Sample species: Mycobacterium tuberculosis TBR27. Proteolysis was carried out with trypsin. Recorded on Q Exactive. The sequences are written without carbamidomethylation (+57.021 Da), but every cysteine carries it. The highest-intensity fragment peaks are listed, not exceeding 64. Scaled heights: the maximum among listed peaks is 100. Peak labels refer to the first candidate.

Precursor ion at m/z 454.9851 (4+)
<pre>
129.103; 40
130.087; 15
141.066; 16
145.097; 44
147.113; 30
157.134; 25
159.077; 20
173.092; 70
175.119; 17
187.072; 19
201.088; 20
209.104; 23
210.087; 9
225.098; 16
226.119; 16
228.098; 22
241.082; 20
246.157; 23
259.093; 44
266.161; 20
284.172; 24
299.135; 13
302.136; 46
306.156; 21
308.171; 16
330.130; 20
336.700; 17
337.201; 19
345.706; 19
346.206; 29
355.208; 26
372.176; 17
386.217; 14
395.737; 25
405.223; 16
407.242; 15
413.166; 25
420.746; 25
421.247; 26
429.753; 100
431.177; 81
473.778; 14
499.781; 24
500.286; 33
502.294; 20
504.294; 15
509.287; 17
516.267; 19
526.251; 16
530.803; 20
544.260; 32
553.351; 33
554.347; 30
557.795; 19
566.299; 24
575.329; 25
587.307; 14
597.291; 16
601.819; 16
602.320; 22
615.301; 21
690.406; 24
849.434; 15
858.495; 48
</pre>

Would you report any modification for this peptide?
None.

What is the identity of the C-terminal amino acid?
K (lysine).

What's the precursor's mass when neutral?
1815.911 Da [(m/z − 1.00728) × 4].

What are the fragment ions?
mz,ion
429.753,y8++
431.177,b4+
173.092,b2+
858.495,y8+
302.136,b3+
259.093,int EE
145.097,a2+
129.103,y1-H2O+
553.351,y5+
544.260,b5+
147.113,y1+
355.208,y3+
575.329,int PAHVVA
413.166,b4-H2O+
499.781,y10-H2O++
566.299,y11++
690.406,y6+
284.172,y2+
209.104,int AH
602.320,y12++ iso1
306.156,int PAH
615.301,b6+
201.088,int AE
266.161,y2-H2O+
241.082,int EE-H2O
159.077,int GT
330.130,int AEE
337.201,y3-H2O+
187.072,int AD
516.267,a5+
345.706,y6++
372.176,int EEI
308.171,int AHV
597.291,b6-H2O+
141.066,int GT-H2O
601.819,y12++
526.251,b5-H2O+
405.223,int PAHV
407.242,int AHVV
849.434,y17-H2O++
504.294,int PAHVV
130.087,y1-NH3+
587.307,a6+

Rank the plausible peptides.
TAEEIAADGTPAHVVAHK (99%)

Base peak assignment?
That peak, m/z 429.753, is y8++: the last 8 residues (PAHVVAHK), charge 2+.

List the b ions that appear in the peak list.
b2, b3, b4, b5 and b6.

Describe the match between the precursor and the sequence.
Computed m/z 454.9852, giving -0.1 ppm error.

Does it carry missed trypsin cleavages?
No missed cleavages.